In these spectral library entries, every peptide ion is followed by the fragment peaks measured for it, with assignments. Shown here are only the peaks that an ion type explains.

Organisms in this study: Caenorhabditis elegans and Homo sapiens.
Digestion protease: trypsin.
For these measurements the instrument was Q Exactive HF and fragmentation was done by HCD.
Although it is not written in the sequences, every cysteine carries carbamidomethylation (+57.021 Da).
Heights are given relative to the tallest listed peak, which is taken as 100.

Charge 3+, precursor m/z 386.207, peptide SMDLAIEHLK
84.08 10 Imm-K-NH3
86.10 100 Imm-L/I
88.04 5 Imm-D
102.06 3 Imm-E
104.05 38 Imm-M
110.07 35 Imm-H
129.10 11 y1-H2O
130.09 10 y1-NH3
147.11 15 y1
191.09 49 a2
219.08 12 b2
260.20 9 y2
300.16 9 int. DLA
334.11 7 b3
380.19 18 int. IEH
397.26 17 y3
451.23 12 int. AIEH
508.29 7 y4-H2O
526.30 14 y4
639.39 13 y5
710.42 24 y6
Probability correct: 99%

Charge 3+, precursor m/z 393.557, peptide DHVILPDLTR
86.10 100 Imm-L/I
110.07 17 Imm-H
158.09 3 y1-NH3
175.12 20 y1
183.15 3 int. LP-CO
185.09 5 int. PD-CO
185.17 12 int. VI-CO
187.14 7 int. LT-CO
197.13 7 int. LT-H2O
211.14 3 int. LP
213.09 7 int. PD
213.16 4 int. VI
215.14 4 int. LT
237.13 4 int. HV
253.09 29 b2
259.14 3 y2-NH3
276.17 6 y2
301.17 11 y5^2
334.15 3 b3-H2O
352.16 41 b3
389.25 18 y3
437.25 3 a4
465.25 16 b4
504.28 16 y4
601.33 16 y5
Probability correct: 99%

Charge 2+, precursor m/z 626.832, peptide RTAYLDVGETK
101.11 7 Imm-K
102.06 26 Imm-E
129.10 83 y1-H2O
130.09 37 y1-NH3
136.08 25 Imm-Y
147.11 100 y1
173.09 7 int. TA
187.07 9 int. GE
230.15 19 y2-H2O
248.16 78 y2
359.19 6 y3-H2O
434.23 18 y4
492.26 9 b4
533.30 39 y5
605.34 7 b5
617.83 22 p-H2O^2
618.32 12 p-NH3^2
703.34 10 b6-NH3
720.37 94 b6
819.43 10 b7
876.46 23 b8
1005.50 46 b9
1078.55 12 y10-H2O
1106.54 11 b10
Probability correct: 99%

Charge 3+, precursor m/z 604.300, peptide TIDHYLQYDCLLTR
133.04 13 Imm-C(cam)
136.08 100 Imm-Y
158.09 12 y1-NH3
175.12 51 y1
187.14 54 a2
215.14 18 b2
225.10 8 int. DH-CO
253.09 19 int. DH
259.14 10 y2-NH3
276.06 8 int. DC
276.17 25 y2
279.10 8 int. YD
389.15 11 int. DCL
389.25 51 y3
416.16 16 int. DHY
439.23 9 a4
467.22 17 b4
529.24 10 int. IDHY
602.29 13 a5
630.29 29 b5
662.37 50 y5
743.37 26 b6
777.40 41 y6
871.43 16 b7
922.44 10 y7-H2O
940.47 27 y7
Probability correct: 99%

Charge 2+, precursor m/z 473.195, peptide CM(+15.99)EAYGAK
84.05 10 Imm-E-H2O
84.08 57 Imm-K-NH3
101.11 9 Imm-K
102.06 15 Imm-E
129.10 100 y1-H2O
130.09 56 y1-NH3
133.04 38 a1
136.08 23 Imm-Y
147.11 100 y1
218.15 15 y2
244.07 10 b2-CH4SO
275.17 27 y3
308.07 9 b2
438.24 25 y4
509.27 15 y5
620.30 9 y6-H2O
638.32 23 y6
721.35 9 y7-CH4SO
Probability correct: 99%